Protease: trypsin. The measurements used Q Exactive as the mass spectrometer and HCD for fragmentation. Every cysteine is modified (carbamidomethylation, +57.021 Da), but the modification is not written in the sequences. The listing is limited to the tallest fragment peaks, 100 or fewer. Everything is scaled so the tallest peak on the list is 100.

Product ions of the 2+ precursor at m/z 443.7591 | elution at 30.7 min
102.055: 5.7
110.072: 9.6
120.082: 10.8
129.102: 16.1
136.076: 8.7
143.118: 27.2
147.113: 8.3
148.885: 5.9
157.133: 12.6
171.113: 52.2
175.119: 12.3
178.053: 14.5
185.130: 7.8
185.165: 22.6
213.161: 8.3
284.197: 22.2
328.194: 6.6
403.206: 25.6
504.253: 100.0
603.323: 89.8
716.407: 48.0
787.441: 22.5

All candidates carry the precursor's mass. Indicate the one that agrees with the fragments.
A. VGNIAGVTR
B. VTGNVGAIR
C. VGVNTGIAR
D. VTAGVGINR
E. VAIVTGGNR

Answer: E, VAIVTGGNR.

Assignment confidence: 99%
Ion assignments:
- y1, 175.119
- y4, 403.206
- y5, 504.253
- y6, 603.323
- y7, 716.407
- y8, 787.441
- b2, 171.113
- b3, 284.197
- a2, 143.118
- internal AI-CO, 157.133
- internal AI, 185.130
- internal IV-CO, 185.165
- internal IV, 213.161